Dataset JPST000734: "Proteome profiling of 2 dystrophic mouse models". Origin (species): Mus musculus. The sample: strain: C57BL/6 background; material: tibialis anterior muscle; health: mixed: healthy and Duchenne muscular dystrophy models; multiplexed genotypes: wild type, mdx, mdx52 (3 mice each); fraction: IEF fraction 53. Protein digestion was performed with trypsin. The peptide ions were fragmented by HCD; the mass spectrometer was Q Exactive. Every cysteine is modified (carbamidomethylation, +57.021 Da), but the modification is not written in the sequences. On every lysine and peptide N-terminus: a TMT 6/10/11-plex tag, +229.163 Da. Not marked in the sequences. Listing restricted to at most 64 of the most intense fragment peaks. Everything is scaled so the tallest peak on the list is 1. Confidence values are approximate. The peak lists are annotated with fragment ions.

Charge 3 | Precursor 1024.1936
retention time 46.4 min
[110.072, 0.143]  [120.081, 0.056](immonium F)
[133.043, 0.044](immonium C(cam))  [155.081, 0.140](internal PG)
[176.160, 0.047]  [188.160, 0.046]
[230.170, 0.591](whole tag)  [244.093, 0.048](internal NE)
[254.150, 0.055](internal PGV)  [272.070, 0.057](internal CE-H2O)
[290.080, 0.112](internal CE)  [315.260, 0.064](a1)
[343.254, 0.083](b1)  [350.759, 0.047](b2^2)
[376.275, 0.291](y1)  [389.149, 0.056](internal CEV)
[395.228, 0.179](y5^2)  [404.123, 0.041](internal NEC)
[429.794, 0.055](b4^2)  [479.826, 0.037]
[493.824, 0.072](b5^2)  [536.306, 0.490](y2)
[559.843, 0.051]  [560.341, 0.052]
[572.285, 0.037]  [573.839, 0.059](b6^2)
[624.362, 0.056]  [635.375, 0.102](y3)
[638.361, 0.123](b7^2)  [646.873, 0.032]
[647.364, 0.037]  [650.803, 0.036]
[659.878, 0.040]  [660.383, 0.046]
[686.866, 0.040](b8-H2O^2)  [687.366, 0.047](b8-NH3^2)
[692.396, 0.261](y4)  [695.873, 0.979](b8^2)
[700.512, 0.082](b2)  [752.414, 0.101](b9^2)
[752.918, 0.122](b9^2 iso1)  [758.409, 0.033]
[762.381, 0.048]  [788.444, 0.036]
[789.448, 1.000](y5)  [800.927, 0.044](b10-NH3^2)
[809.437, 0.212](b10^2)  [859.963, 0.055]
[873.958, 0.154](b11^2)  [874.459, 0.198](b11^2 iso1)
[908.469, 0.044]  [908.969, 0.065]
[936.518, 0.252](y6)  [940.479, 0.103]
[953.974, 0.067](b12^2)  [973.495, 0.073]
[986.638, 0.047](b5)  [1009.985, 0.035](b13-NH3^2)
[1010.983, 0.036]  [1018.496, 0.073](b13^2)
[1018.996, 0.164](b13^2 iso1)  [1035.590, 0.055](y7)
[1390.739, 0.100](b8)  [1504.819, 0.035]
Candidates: {"IKGTQCEDINECEVFPGVCK": 0.99}
Calculated monoisotopic mass: 3069.5542 Da; Share of listed intensity explained: 85%; Bonds covered: 18 of 19; Measured neutral mass: 3069.559 Da